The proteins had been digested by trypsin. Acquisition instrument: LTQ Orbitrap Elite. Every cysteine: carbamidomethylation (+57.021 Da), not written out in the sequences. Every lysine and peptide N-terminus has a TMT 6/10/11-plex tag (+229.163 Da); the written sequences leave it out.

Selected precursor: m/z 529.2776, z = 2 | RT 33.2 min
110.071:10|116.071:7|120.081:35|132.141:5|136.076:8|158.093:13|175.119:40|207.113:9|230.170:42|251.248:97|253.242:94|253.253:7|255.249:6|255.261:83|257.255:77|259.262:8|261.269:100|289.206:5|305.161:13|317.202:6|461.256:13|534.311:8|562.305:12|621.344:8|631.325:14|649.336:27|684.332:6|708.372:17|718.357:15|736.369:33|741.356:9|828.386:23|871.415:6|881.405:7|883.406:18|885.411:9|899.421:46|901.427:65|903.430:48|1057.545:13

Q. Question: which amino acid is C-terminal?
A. Arginine (R)

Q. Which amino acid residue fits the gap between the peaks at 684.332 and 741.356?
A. With a residue mass of 57.021, glycine (G) matches the gap of 57.024.

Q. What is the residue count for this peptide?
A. Peptide length = 8 residues.

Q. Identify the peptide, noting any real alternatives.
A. {"SGSTSSFR": 0.99}

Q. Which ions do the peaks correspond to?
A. 230.170 = cleaved tag, 175.119 = y1, 120.081 = imm F, 736.369 = b6, 649.336 = b5, 708.372 = a6, 718.357 = b6-H2O, 631.325 = b5-H2O, 305.161 = y2-NH3, 158.093 = y1-NH3, 461.256 = b3, 1057.545 = precursor, 562.305 = b4, 741.356 = y7, 621.344 = a5, 534.311 = a4, 317.202 = b1, 684.332 = y6, 289.206 = a1

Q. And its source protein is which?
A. ATP synthase subunit a (C3VQ17), residues 43 to 50 (other genes whose proteins hold it: 2).